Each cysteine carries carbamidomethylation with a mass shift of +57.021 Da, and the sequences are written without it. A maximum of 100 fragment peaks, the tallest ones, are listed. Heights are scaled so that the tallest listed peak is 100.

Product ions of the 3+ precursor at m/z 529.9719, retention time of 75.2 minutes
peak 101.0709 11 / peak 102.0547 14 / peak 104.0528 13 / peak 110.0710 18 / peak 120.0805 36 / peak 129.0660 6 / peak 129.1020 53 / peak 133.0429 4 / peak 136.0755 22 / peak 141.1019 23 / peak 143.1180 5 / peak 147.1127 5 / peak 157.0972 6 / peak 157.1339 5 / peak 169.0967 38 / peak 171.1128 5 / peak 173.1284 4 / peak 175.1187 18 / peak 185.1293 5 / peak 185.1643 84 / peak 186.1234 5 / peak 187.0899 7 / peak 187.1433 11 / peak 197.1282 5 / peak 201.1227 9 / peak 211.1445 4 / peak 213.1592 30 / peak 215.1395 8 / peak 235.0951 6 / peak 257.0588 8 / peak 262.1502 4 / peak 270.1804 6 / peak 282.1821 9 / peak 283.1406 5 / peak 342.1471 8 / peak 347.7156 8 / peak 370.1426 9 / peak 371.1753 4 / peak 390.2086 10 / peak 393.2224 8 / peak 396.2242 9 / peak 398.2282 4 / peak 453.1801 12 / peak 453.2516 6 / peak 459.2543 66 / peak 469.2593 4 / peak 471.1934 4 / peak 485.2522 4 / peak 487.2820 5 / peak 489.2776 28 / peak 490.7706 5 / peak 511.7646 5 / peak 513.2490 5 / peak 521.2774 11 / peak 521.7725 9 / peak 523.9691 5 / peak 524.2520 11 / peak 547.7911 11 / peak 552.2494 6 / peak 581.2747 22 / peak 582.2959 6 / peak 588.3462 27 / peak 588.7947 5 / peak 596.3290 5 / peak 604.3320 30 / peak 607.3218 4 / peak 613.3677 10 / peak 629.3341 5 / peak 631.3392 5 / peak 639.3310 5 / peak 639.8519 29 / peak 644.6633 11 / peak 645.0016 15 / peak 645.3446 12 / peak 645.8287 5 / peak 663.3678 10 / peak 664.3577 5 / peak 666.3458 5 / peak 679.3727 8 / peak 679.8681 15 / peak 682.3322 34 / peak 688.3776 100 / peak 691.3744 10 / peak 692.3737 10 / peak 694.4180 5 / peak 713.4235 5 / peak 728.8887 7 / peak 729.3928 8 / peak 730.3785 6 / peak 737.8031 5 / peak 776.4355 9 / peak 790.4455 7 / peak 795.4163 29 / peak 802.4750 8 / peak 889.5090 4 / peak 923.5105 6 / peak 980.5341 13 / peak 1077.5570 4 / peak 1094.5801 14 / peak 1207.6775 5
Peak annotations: 175.1187 y(1) +R; 393.2224 y(3) +AF; 682.3322 y(6) +TGM; 795.4163 y(7) +L; 923.5105 y(8) +K; 980.5341 y(9) +G; 490.7706 y(9)++; 1094.5801 y(10) +N; 547.7911 y(10)++; 604.3320 y(11)++ +L; 639.8519 y(12)++ +A; 688.3776 y(13)++ +P; 459.2543 y(13)+++; 213.1592 b(2) +VL; 453.2516 y(8)-H2O++; 1077.5570 y(10)-NH3; 631.3392 y(12)-NH3++; 679.3727 y(13)-H2O++; 679.8681 y(13)-NH3++; 185.1643 a(2); 523.9691 precursor-H2O+++; 282.1821 int(LPA); 396.2242 int(PALN); 104.0528 imm(M); 120.0805 imm(F)
Sequence: VLPALNGKLTGMAFR (99%)
Modifications: none
Calculated mass: 1586.8967 Da
Error: -1.8 ppm
Bond coverage: 10 of 14
Residues whose order the peaks leave open: V1-L2, T10-M12, A13-F14

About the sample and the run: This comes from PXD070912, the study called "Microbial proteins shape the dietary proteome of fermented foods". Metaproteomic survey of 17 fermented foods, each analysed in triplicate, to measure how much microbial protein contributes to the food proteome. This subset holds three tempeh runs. The sample: material: tempeh; extract: SDS lysate, S-Trap tryptic peptides. The proteins were cleaved with trypsin. Fragmentation was carried out by HCD, with Orbitrap Exploris 480 as the instrument.